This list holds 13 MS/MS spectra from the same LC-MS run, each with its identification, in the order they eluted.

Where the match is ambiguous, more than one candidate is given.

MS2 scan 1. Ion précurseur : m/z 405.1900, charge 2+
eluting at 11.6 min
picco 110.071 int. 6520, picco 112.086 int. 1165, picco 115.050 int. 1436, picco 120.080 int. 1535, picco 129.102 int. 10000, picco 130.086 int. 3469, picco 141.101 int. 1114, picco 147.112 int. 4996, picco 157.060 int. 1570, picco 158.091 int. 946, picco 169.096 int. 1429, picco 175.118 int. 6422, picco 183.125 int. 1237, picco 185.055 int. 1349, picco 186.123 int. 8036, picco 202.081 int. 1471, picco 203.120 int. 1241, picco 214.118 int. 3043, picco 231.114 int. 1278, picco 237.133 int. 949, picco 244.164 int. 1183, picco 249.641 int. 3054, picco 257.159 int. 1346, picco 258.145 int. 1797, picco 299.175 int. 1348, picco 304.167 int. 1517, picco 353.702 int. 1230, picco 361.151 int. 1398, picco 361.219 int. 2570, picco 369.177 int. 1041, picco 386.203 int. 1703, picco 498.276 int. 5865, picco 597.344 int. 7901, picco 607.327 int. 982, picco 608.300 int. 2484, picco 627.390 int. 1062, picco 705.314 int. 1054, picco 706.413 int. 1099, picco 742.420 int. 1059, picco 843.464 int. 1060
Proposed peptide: SNGFEQK (0.85)
Modified residues: none; Calculated monoisotopic mass: 808.3715 Da; Precursor error: -7.5 ppm; Explained intensity: 31%; Protein: BUD13 homolog (BUD13, Q9BRD0); Neutral mass: 808.365 Da
Fragment ions: {"147.112": "y(1) +K", "608.300": "y(5)", "202.081": "b(2) +SN", "129.102": "y(1)-H2O", "130.086": "y(1)-NH3", "257.159": "y(2)-H2O", "258.145": "y(2)-NH3", "386.203": "y(3)-H2O", "705.314": "y(6)-NH3", "185.055": "b(2)-NH3", "120.080": "imm. F"}

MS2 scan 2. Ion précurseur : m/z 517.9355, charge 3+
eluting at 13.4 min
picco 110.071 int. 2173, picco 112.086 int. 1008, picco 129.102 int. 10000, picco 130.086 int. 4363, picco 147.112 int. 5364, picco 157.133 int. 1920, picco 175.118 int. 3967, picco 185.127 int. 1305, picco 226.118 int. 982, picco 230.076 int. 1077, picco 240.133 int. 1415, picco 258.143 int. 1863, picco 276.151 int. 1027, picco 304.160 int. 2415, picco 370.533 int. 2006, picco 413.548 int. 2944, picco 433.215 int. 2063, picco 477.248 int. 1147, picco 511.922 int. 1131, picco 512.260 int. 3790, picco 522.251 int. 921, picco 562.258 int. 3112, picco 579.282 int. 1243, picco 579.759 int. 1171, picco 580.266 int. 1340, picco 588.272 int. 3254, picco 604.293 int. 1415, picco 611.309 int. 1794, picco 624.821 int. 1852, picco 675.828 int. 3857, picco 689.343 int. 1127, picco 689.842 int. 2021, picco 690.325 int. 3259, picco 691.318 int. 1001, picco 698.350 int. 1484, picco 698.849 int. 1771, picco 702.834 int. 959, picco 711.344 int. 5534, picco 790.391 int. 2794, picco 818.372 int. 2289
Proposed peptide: LAEERHNRLEER (0.90)
Modified residues: none; Calculated monoisotopic mass: 1550.7914 Da; Precursor error: -4.3 ppm; Explained intensity: 37%; Protein: Eukaryotic translation initiation factor 3 subunit A (EIF3A, Q14152); Neutral mass: 1550.785 Da
Fragment ions: {"175.118": "y(1) +R", "304.160": "y(2) +E", "477.248": "y(7) 2+", "413.548": "y(9) 3+ +ER", "185.127": "b(2) +LA", "624.821": "b(10) 2+", "689.343": "b(11) 2+ +E", "611.309": "y(9)-NH3 2+", "675.828": "y(10)-NH3 2+", "711.344": "y(11)-NH3 2+", "157.133": "a(2)", "512.260": "parent-NH3 3+", "110.071": "imm. H", "112.086": "imm. R-NH3"}

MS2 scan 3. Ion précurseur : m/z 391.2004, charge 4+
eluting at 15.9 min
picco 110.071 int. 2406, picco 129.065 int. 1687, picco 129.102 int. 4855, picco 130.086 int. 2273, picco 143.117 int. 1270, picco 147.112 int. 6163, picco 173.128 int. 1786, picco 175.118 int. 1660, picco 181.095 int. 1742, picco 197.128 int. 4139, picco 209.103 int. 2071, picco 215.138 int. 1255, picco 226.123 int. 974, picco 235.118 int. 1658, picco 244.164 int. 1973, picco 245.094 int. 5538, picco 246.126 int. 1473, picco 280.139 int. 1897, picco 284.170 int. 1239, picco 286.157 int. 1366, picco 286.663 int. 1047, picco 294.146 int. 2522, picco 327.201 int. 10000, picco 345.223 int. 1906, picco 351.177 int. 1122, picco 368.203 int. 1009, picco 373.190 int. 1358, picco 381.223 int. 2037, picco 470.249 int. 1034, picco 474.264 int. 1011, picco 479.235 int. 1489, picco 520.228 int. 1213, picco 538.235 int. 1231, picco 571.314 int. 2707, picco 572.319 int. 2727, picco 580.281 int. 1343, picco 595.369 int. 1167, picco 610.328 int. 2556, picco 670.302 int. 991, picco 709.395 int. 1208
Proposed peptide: AHAAQVTC[+71.0371]VAASPHK (0.90)
Protein: Methylosome protein WDR77 (WDR77, Q9BQA1); Neutral mass: 1560.772 Da
Fragment ions: {"147.112": "y(1) +K", "284.170": "y(2) +H", "381.223": "y(3) +P", "610.328": "y(6) +AAS", "709.395": "y(7) +V", "209.103": "b(2) +AH", "280.139": "b(3) +A", "351.177": "b(4) +A", "479.235": "b(5) +Q", "129.102": "y(1)-H2O", "130.086": "y(1)-NH3", "110.071": "imm. H"}

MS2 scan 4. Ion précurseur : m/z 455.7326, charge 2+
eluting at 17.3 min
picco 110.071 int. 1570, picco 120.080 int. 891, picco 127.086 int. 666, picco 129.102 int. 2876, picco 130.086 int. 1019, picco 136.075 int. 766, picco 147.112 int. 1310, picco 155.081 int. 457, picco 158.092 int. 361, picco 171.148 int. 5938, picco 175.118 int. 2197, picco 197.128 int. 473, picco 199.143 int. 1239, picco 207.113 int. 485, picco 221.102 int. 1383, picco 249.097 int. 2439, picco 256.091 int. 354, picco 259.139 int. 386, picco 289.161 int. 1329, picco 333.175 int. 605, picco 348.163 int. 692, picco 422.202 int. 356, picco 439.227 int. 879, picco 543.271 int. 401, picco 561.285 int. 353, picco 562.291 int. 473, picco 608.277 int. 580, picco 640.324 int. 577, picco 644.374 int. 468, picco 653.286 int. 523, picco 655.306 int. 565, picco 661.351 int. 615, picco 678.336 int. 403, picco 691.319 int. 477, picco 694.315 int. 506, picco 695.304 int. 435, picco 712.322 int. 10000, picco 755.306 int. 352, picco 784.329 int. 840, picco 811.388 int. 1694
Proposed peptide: VVGSEYTR (0.99)
Modified residues: none; Calculated monoisotopic mass: 909.4556 Da; Precursor error: -5.4 ppm; Explained intensity: 52%; Protein: MAU2 chromatid cohesion factor homolog (MAU2, Q9Y6X3); Neutral mass: 909.451 Da
Fragment ions: {"175.118": "y(1) +R", "439.227": "y(3) +YT", "655.306": "y(5) +SE", "712.322": "y(6) +G", "811.388": "y(7) +V", "199.143": "b(2) +VV", "158.092": "y(1)-NH3", "259.139": "y(2)-NH3", "422.202": "y(3)-NH3", "694.315": "y(6)-H2O", "171.148": "a(2)", "136.075": "imm. Y"}

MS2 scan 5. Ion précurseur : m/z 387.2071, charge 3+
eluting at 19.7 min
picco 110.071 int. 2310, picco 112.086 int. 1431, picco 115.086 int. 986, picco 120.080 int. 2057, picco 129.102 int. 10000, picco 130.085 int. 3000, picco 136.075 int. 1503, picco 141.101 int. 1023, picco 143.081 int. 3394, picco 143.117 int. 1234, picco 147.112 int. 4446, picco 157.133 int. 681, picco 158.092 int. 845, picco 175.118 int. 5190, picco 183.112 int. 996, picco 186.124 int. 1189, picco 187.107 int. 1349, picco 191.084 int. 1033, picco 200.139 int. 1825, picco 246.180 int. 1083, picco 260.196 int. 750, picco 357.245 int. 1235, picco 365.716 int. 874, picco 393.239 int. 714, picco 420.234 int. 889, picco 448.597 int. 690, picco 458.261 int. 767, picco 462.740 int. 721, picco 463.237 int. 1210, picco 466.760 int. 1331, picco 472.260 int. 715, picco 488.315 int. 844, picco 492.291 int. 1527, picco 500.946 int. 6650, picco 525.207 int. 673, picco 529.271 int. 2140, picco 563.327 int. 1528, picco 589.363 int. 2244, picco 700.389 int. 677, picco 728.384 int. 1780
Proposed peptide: NLSDAC[+71.0371]KPLK (0.90)
Protein: Histone-lysine N-methyltransferase NSD2 (NSD2, O96028); Neutral mass: 1158.599 Da
Fragment ions: {"147.112": "y(1) +K", "260.196": "y(2) +L", "357.245": "y(3) +P", "365.716": "y(6) 2+ +AC[+71.0371]K", "129.102": "y(1)-H2O", "130.085": "y(1)-NH3", "200.139": "a(2)"}

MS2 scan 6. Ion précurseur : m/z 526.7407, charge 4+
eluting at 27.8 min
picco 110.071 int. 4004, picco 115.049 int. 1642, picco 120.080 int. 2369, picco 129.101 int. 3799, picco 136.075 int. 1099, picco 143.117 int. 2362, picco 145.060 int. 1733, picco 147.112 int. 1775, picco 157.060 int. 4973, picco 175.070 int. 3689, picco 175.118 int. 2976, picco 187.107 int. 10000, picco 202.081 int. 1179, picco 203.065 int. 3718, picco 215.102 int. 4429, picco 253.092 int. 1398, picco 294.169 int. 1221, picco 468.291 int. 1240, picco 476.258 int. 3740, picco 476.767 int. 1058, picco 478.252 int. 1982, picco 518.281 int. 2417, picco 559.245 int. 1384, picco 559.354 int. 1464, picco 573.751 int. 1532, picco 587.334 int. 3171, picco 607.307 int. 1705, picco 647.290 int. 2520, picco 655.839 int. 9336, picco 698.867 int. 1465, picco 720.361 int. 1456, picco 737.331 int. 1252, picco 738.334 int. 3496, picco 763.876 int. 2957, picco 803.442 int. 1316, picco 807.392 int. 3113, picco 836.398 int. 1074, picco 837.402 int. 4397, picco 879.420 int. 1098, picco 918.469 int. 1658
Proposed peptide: SDSGGSSSEPFDRHAPAMLR (0.90)
Modified residues: none; Calculated monoisotopic mass: 2102.9440 Da; Precursor error: -4.9 ppm; Explained intensity: 39%; Protein: Protein PRRC2A (PRRC2A, P48634); Neutral mass: 2102.934 Da
Fragment ions: {"175.118": "y(1) +R", "587.334": "y(5)", "294.169": "y(5) 2+", "607.307": "y(10) 2+", "655.839": "y(11) 2+ +P", "720.361": "y(12) 2+ +E", "763.876": "y(13) 2+ +S", "807.392": "y(14) 2+ +S", "879.420": "y(16) 2+ +GS", "203.065": "b(2) +SD", "175.070": "a(2)", "202.081": "internal-SGG", "110.071": "imm. H", "120.080": "imm. F"}

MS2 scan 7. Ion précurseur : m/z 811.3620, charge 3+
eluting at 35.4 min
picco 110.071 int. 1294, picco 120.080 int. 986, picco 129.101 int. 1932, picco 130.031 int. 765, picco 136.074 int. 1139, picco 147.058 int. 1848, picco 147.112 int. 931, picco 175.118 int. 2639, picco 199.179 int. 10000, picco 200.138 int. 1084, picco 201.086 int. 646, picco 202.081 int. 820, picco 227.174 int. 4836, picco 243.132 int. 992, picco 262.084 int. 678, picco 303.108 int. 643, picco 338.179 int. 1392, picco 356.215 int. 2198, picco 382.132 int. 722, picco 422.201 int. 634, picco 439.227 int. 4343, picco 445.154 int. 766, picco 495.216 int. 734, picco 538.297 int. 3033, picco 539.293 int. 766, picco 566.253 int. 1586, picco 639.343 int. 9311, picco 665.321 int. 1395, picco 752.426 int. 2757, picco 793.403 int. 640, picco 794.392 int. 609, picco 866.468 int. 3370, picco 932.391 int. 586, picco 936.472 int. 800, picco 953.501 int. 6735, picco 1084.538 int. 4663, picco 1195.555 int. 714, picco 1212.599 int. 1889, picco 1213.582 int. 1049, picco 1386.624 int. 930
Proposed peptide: LIEAEDNM[+15.9949]NC[+71.0371]QMSNITVTYR (0.90)
Protein: Small nuclear ribonucleoprotein Sm D3 (SNRPD3, P62318); Neutral mass: 2431.064 Da
Fragment ions: {"175.118": "y(1) +R", "338.179": "y(2) +Y", "439.227": "y(3) +T", "538.297": "y(4) +V", "639.343": "y(5) +T", "752.426": "y(6) +I", "866.468": "y(7) +N", "953.501": "y(8) +S", "1084.538": "y(9) +M", "1212.599": "y(10) +Q", "227.174": "b(2) +LI", "356.215": "b(3) +E", "932.391": "b(8)", "422.201": "y(3)-NH3", "936.472": "y(8)-NH3", "199.179": "a(2)", "201.086": "internal-EA", "202.081": "internal-SN", "243.132": "internal-IE", "262.084": "internal-NM[+15.9949]", "303.108": "internal-C[+71.0371]Q", "445.154": "internal-EAED", "136.074": "imm. Y"}

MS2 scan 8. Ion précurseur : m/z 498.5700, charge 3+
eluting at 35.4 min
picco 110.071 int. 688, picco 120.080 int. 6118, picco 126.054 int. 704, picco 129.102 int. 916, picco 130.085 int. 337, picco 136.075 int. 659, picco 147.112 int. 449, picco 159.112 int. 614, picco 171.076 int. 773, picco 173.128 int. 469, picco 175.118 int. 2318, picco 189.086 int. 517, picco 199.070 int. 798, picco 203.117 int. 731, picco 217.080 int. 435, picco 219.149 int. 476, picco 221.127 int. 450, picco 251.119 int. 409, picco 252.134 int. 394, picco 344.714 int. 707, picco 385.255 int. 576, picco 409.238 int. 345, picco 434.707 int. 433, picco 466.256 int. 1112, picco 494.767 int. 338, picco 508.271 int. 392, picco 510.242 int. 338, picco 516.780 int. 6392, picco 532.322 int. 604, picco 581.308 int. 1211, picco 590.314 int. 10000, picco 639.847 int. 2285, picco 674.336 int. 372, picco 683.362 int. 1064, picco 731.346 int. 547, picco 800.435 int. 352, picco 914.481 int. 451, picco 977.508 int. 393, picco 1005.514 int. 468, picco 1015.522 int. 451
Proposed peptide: FMLYAHGPDLC[+71.0371]R (0.90)
Protein: Ribonuclease 3 (DROSHA, Q9NRR4); Neutral mass: 1492.688 Da
Fragment ions: {"175.118": "y(1) +R", "674.336": "y(5)", "731.346": "y(6) +G", "434.707": "y(7) 2+ +H", "251.119": "a(2)", "110.071": "imm. H", "120.080": "imm. F", "136.075": "imm. Y"}

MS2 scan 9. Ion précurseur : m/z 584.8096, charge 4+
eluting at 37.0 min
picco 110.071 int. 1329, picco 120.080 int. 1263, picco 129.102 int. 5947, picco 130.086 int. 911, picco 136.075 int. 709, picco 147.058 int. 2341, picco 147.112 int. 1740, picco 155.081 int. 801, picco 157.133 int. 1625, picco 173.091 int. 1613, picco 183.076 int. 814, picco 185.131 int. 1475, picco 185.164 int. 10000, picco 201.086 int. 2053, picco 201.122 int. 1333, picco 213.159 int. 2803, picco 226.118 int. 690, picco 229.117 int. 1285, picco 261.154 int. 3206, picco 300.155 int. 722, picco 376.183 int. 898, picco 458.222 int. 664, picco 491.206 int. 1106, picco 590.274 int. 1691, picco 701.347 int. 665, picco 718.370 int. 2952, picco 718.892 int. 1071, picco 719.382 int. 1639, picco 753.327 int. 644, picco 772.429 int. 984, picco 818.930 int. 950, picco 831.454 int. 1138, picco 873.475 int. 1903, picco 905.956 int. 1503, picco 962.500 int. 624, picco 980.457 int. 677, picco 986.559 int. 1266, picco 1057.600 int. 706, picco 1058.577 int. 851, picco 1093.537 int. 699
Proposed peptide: LVEALC[+71.0371]AEHQINLIKVDDNK (0.90)
Protein: Small ribosomal subunit protein eS12 (RPS12, P25398); Neutral mass: 2335.209 Da
Fragment ions: {"147.112": "y(1) +K", "261.154": "y(2) +N", "376.183": "y(3) +D", "491.206": "y(4) +D", "590.274": "y(5) +V", "718.370": "y(6) +K", "831.454": "y(7) +I", "1058.577": "y(9) +NL", "718.892": "y(12) 2+ +HQI", "818.930": "y(14) 2+ +AE", "905.956": "y(15) 2+ +C[+71.0371]", "962.500": "y(16) 2+ +L", "213.159": "b(2) +LV", "129.102": "y(1)-H2O", "130.086": "y(1)-NH3", "701.347": "y(6)-NH3", "185.164": "a(2)", "173.091": "internal-EA-CO", "183.076": "internal-EA-H2O", "201.086": "internal-EA", "201.122": "internal-VE-CO", "229.117": "internal-VE", "300.155": "internal-VEA", "458.222": "internal-KVDD", "110.071": "imm. H"}

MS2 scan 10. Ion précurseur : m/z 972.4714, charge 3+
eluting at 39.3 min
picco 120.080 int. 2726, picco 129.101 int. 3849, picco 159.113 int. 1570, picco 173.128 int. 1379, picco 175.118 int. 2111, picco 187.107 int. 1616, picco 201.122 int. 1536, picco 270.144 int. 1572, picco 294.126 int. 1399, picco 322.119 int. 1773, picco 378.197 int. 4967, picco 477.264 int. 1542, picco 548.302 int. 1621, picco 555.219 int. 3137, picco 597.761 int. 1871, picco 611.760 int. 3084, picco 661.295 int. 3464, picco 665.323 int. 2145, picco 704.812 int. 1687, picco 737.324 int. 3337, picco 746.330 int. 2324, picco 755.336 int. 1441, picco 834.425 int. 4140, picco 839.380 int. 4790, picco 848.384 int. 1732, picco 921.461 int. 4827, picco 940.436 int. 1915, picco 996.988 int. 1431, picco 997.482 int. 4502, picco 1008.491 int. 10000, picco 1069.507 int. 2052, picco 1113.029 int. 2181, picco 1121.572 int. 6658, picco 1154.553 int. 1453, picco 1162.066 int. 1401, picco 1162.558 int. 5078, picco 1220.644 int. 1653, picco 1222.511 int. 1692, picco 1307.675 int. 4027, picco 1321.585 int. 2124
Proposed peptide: FC[+71.0371]KYEHDDIVSTVSVLSSGTQAVSGSK (0.90)
Protein: Methylosome protein WDR77 (WDR77, Q9BQA1); Neutral mass: 2914.392 Da
Fragment ions: {"378.197": "y(4)", "477.264": "y(5) +V", "548.302": "y(6) +A", "834.425": "y(9) +GTQ", "921.461": "y(10) +S", "1008.491": "y(11) +S", "1121.572": "y(12) +L", "1220.644": "y(13) +V", "1307.675": "y(14) +S", "322.119": "b(2) +FC[+71.0371]", "555.219": "b(8) 2+", "1222.511": "b(9) +I", "611.760": "b(9) 2+", "1321.585": "b(10) +V", "661.295": "b(10) 2+", "704.812": "b(11) 2+ +S", "755.336": "b(12) 2+ +T", "848.384": "b(14) 2+ +VS", "129.101": "y(1)-H2O", "746.330": "b(12)-H2O 2+", "839.380": "b(14)-H2O 2+", "294.126": "a(2)", "159.113": "internal-VS-CO", "173.128": "internal-TV-CO", "187.107": "internal-VS", "201.122": "internal-TV", "120.080": "imm. F"}

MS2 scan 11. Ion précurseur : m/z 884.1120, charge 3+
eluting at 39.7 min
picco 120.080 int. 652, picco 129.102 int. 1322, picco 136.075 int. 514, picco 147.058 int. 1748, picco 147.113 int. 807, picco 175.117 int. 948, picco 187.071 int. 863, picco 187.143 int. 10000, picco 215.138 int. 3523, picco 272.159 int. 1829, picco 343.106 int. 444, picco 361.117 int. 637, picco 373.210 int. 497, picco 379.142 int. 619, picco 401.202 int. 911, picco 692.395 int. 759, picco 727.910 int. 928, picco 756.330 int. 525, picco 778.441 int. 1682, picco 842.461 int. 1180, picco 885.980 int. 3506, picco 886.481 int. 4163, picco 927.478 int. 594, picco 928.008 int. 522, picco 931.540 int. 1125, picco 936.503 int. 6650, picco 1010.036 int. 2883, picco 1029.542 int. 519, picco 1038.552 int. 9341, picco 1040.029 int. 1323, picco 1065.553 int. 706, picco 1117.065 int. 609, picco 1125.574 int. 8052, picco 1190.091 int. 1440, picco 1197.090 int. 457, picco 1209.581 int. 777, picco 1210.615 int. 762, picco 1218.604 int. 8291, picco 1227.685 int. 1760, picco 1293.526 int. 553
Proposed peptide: TLGEC[+71.0371]GFTSQTARPQAPATVGLAFR (0.90)
Protein: Elongin-B (ELOB, Q15370); Neutral mass: 2649.314 Da
Fragment ions: {"175.117": "y(1) +R", "931.540": "y(9)", "1227.685": "y(12) +PQA", "692.395": "y(13) 2+ +R", "727.910": "y(14) 2+ +A", "778.441": "y(15) 2+ +T", "842.461": "y(16) 2+ +Q", "885.980": "y(17) 2+ +S", "936.503": "y(18) 2+ +T", "1010.036": "y(19) 2+ +F", "1038.552": "y(20) 2+ +G", "1125.574": "y(21) 2+ +C[+71.0371]", "1190.091": "y(22) 2+ +E", "1218.604": "y(23) 2+ +G", "215.138": "b(2) +TL", "272.159": "b(3) +G", "401.202": "b(4) +E", "1029.542": "y(20)-H2O 2+", "1117.065": "y(21)-NH3 2+", "187.143": "a(2)", "187.071": "internal-GE", "343.106": "internal-GEC[+71.0371]-H2O", "361.117": "internal-GEC[+71.0371]", "379.142": "internal-C[+71.0371]GF", "120.080": "imm. F", "886.481": "y(17) 2+ isotope"}

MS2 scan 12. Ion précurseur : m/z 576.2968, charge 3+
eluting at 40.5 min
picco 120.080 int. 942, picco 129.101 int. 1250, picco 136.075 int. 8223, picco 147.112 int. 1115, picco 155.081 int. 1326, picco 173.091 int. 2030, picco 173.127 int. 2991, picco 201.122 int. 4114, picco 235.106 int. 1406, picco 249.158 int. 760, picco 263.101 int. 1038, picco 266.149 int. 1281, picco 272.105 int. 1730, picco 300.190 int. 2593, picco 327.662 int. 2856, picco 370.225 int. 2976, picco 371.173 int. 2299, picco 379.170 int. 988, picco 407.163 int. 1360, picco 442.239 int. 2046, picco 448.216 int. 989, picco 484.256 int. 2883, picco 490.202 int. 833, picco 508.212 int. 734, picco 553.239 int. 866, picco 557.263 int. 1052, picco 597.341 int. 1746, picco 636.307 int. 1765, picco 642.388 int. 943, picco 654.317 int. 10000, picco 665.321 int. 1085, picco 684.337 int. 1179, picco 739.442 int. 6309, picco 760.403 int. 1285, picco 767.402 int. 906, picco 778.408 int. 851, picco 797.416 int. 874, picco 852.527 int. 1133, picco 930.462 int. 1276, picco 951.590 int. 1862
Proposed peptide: EAPC[+71.0371]VLIYIPDGHTK (0.90)
Protein: Bifunctional glutamate/proline--tRNA ligase (EPRS1, P07814); Neutral mass: 1725.869 Da
Fragment ions: {"147.112": "y(1) +K", "442.239": "y(4) +GHT", "557.263": "y(5) +D", "654.317": "y(6) +P", "327.662": "y(6) 2+", "767.402": "y(7) +I", "930.462": "y(8) +Y", "684.337": "b(6)", "797.416": "b(7) +I", "129.101": "y(1)-H2O", "636.307": "y(6)-H2O", "553.239": "b(5)-H2O", "173.091": "a(2)", "272.105": "internal-PC[+71.0371]", "371.173": "internal-PC[+71.0371]V", "407.163": "internal-PDGH", "484.256": "internal-PC[+71.0371]VL", "508.212": "internal-PDGHT", "597.341": "internal-PC[+71.0371]VLI", "760.403": "internal-PC[+71.0371]VLIY", "136.075": "imm. Y"}

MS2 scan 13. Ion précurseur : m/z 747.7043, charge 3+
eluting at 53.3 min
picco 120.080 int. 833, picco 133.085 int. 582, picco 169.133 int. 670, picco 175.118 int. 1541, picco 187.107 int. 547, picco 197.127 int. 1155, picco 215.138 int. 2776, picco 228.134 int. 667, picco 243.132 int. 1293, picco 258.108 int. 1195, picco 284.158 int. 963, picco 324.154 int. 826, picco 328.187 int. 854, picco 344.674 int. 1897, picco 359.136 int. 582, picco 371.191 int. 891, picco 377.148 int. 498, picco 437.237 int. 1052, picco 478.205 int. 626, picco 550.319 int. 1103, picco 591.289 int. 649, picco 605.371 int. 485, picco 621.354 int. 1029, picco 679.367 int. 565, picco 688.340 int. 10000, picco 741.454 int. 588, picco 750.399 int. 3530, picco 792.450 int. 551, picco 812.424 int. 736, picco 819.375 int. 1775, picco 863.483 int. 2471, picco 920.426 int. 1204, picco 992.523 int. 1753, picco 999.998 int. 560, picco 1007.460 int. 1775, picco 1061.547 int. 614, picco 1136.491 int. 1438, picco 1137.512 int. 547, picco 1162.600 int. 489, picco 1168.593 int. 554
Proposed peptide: ELPPELLAEIESTMPLC[+71.0371]ER (0.90)
Protein: Nipped-B-like protein (NIPBL, Q6KC79); Neutral mass: 2240.091 Da
Fragment ions: {"175.118": "y(1) +R", "478.205": "y(3) +C[+71.0371]E", "591.289": "y(4) +L", "688.340": "y(5) +P", "344.674": "y(5) 2+", "819.375": "y(6) +M", "920.426": "y(7) +T", "1007.460": "y(8) +S", "1136.491": "y(9) +E", "999.998": "y(17) 2+", "243.132": "b(2) +EL", "437.237": "b(4) +PP", "679.367": "b(6) +EL", "792.450": "b(7) +L", "863.483": "b(8) +A", "992.523": "b(9) +E", "215.138": "a(2)", "324.154": "internal-PPE", "550.319": "internal-PPELL", "621.354": "internal-PPELLA"}

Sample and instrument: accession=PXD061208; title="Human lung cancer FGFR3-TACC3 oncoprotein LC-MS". The sample comes from Homo sapiens. Cleavage enzyme: trypsin. How were the spectra acquired? On Orbitrap Exploris 480, using HCD.